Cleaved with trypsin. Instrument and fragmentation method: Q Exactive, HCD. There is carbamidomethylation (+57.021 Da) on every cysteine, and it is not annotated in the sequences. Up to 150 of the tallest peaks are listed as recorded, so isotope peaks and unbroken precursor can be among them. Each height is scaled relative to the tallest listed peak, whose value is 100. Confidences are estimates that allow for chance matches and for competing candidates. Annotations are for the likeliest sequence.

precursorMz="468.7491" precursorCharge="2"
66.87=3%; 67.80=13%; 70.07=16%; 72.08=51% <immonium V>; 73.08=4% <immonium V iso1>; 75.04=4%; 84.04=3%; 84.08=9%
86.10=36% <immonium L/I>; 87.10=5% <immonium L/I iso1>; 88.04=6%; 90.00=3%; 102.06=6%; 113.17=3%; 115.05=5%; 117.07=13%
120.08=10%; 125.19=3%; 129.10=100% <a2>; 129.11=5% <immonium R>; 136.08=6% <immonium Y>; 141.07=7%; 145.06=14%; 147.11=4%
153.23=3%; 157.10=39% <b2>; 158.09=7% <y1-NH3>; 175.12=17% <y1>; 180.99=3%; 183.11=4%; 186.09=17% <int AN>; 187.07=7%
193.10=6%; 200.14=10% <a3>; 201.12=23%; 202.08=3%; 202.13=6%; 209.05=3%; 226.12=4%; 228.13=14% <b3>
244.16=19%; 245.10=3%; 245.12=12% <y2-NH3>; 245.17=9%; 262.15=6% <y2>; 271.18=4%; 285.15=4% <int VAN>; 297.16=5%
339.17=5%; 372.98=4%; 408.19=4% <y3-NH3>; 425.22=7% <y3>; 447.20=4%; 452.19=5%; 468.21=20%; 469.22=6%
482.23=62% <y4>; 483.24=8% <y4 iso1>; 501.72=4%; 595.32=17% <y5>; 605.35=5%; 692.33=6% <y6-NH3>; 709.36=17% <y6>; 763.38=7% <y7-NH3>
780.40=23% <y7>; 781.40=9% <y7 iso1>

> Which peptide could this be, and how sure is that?
GVANIGYSR
Posterior probability: 0.99

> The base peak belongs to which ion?
That peak, m/z 129.10, is a2: the first 2 residues (GV), charge 1+, minus CO.

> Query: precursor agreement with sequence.
Referenced to the computed m/z of 468.7485, the error is +1.2 ppm.